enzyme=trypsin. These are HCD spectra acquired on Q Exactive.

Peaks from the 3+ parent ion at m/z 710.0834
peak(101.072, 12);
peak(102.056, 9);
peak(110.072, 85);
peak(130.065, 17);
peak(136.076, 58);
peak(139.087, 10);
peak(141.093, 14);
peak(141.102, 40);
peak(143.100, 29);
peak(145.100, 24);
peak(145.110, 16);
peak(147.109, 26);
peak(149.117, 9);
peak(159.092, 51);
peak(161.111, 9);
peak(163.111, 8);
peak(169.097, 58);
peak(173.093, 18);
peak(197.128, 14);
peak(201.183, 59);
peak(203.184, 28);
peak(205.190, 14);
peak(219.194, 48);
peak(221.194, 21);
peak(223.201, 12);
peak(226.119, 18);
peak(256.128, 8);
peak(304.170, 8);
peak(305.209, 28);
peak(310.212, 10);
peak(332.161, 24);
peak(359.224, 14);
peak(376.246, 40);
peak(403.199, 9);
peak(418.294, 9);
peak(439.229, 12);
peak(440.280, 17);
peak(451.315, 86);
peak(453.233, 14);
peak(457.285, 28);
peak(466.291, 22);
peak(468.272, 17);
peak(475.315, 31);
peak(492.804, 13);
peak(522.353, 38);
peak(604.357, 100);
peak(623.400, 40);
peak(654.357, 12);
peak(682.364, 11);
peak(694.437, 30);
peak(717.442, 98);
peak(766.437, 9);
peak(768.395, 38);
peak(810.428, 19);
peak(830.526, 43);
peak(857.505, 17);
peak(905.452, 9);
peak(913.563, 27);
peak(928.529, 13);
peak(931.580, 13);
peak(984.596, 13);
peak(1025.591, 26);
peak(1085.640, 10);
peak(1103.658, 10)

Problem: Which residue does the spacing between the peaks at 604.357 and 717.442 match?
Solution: The match is leucine or isoleucine (L/I): gap 113.085, residue mass 113.084.

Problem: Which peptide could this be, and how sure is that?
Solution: (itraq8)-AVELITATPAYATAK(itraq8) (confidence 0.99)

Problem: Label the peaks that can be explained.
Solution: 102.056 [imm. E] | 136.076 [imm. Y] | 141.102 [internal PA-CO] | 169.097 [internal PA] | 173.093 [internal TA] | 305.209 [tag ion] | 332.161 [internal PAY] | 376.246 [b(1)] | 451.315 [y(1)] | 475.315 [b(2)] | 522.353 [y(2)] | 604.357 [b(3)] | 623.400 [y(3)] | 694.437 [y(4)] | 717.442 [b(4)] | 830.526 [b(5)] | 857.505 [y(5)] | 913.563 [b(6)-H2O] | 928.529 [y(6)] | 931.580 [b(6)] | 984.596 [b(7)-H2O] | 1025.591 [y(7)] | 1085.640 [b(8)-H2O] | 1103.658 [b(8)]

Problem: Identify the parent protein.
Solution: Uncharacterized protein (PCOR1329_LOCUS48630, A0ABN9UJZ3, Prorocentrum cordatum), residues 770 to 784.

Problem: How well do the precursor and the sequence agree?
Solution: Theoretical m/z 710.0873; mass error -5.5 ppm.